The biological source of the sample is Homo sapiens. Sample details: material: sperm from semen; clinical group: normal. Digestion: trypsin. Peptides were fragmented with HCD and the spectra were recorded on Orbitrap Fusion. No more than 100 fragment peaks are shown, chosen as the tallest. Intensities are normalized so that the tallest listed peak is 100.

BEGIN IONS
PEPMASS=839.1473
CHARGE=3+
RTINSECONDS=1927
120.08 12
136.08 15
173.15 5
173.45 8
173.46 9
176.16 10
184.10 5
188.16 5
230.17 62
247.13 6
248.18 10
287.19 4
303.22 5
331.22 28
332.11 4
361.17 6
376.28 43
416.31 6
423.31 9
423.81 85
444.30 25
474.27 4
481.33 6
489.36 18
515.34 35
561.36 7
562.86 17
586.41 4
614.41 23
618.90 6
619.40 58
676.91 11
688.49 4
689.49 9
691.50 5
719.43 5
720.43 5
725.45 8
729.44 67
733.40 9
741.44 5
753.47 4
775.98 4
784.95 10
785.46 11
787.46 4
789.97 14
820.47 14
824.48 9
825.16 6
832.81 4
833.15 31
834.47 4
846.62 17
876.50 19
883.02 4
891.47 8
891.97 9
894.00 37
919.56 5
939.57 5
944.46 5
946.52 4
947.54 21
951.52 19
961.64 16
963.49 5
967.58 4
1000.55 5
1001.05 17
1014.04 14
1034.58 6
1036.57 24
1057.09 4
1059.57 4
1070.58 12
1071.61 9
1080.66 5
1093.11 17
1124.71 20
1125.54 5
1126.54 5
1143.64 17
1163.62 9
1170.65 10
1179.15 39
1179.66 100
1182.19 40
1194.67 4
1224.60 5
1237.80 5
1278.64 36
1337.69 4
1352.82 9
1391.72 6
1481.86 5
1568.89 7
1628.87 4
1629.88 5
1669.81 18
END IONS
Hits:
1) [+229.1629]-TIAVDFASEDIYDK[+229.1629]IK[+229.1629] - almost certain
PTMs: a TMT 6/10/11-plex tag on the N-terminus, a TMT 6/10/11-plex tag on K14 and a TMT 6/10/11-plex tag on K16; Formula: C107[13C]12H190N21[15N]3O34; Monoisotopic mass: 2514.4190 Da; Share of listed intensity explained: 65%; Cleavages seen: 15 of 15; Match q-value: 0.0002; From protein: Very-long-chain 3-oxoacyl-CoA reductase (HSD17B12, Q53GQ0); Protein positions: 104-119; Species: Homo sapiens
Fragment assignments: {"120.08": "immonium F", "136.08": "immonium Y", "230.17": "cleaved tag", "303.22": "a1", "331.22": "b1", "332.11": "SED internal", "376.28": "y1", "416.31": "a2", "423.81": "y3(2+)", "444.30": "b2", "481.33": "y4(2+)", "489.36": "y2", "515.34": "b3", "562.86": "y5(2+)", "586.41": "a4", "614.41": "b4", "619.40": "y6(2+)", "676.91": "y7(2+)", "729.44": "b5", "741.44": "y8(2+)", "784.95": "y9(2+)", "785.46": "y9(2+)+i", "820.47": "y10(2+)", "833.15": "p-H2O(3+)", "846.62": "y3", "876.50": "b6", "894.00": "y11(2+)", "947.54": "b7", "951.52": "y12(2+)", "961.64": "y4", "1001.05": "y13(2+)", "1014.04": "b14(2+)", "1034.58": "b8", "1036.57": "y14(2+)", "1070.58": "b15(2+)", "1093.11": "y15(2+)", "1124.71": "y5", "1163.62": "b9", "1237.80": "y6", "1278.64": "b10", "1352.82": "y7", "1391.72": "b11", "1481.86": "y8", "1568.89": "y9", "1669.81": "b13"}